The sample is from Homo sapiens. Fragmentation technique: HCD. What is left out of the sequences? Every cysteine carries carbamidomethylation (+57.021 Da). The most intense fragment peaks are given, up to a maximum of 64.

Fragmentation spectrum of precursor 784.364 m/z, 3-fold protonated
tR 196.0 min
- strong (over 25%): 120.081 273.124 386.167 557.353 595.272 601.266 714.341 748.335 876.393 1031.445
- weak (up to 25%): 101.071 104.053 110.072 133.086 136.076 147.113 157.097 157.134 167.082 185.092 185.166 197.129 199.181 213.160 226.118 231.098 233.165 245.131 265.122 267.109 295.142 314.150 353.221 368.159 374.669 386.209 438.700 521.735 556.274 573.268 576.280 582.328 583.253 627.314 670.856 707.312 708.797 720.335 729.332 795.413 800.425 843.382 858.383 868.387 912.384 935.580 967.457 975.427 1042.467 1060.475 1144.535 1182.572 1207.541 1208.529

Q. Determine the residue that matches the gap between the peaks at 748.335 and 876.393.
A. gap=128.058; residue=glutamine (Q); residue mass=128.059

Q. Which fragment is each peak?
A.
m/z 386.167: y3
m/z 556.274: y5
m/z 627.314: y6
m/z 714.341: y7
m/z 843.382: y8
m/z 1031.445: y10
m/z 1144.535: y11
m/z 601.266: b5
m/z 748.335: b6
m/z 876.393: b7
m/z 1060.475: b9
m/z 1207.541: b10
m/z 231.098: y2-H2O
m/z 368.159: y3-H2O
m/z 729.332: y14-H2O 2+
m/z 583.253: b5-H2O
m/z 858.383: b7-H2O
m/z 1042.467: b9-H2O
m/z 573.268: a5
m/z 720.335: a6
m/z 157.097: internal PS-CO
m/z 167.082: internal PS-H2O
m/z 185.092: internal PS
m/z 226.118: internal QP
m/z 267.109: internal HE
m/z 101.071: Q immonium
m/z 104.053: M immonium
m/z 110.072: H immonium
m/z 120.081: F immonium

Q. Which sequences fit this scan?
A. CPETLFQPSFIGMESAGIHET 0.99